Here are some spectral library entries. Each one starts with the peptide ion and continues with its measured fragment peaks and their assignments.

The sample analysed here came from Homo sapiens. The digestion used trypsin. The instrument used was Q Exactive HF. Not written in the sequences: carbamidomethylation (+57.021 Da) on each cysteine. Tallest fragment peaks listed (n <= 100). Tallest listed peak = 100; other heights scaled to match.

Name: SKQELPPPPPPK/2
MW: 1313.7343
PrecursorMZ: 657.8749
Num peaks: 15
129.102 32 y1-H2O
134.638 18
183.252 16
209.197 35
244.165 29 y2
306.024 26
341.218 80 y3
356.610 17
416.577 17
428.311 17
438.271 78 y4
535.320 95 y5
632.376 30 y6
729.425 100 y7
1067.991 21
Conf.: very high, 99%